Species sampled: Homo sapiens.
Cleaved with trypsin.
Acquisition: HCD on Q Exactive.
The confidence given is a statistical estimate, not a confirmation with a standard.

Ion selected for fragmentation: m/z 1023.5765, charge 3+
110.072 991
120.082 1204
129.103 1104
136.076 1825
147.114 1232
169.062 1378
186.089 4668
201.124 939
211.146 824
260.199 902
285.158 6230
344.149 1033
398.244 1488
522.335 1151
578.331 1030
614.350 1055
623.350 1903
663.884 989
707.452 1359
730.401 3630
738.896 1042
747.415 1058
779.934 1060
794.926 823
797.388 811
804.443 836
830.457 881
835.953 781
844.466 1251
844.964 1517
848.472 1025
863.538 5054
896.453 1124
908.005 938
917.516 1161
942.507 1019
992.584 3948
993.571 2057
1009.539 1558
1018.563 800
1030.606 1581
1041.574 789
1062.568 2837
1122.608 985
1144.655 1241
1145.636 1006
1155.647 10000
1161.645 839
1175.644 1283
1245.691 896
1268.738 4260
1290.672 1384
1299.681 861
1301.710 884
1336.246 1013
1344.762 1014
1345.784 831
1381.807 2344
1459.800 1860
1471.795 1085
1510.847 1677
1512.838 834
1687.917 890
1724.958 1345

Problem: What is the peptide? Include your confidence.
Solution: GQVLPAHTLLNTVDVELIYEGVK[Carbamidomethyl]YVLK
Match probability: 0.90

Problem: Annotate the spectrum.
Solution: 110.072 [Imm-H], 129.103 [y1-H2O], 136.076 [Imm-Y], 147.114 [y1], 169.062 [b2-NH3], 186.089 [b2], 201.124 [TV internal], 211.146 [LP internal], 260.199 [y2], 285.158 [b3], 344.149 [DVE internal], 398.244 [b4], 522.335 [y4], 578.331 [y9++], 614.350 [b12-H2O++], 623.350 [b12++], 663.884 [b13-H2O++], 707.452 [y5], 730.401 [b14++], 747.415 [y12-NH3++], 779.934 [b15++], 804.443 [b8], 835.953 [b16-NH3++], 844.466 [b16++], 844.964 [b16++ M+1], 863.538 [y7], 917.516 [b9], 992.584 [y8], 1030.606 [b10], 1144.655 [b11], 1155.647 [y9], 1245.691 [b12], 1268.738 [y10], 1336.246 [y23++], 1344.762 [b13], 1381.807 [y11], 1459.800 [b14], 1510.847 [y12], 1687.917 [b16], 1724.958 [y14]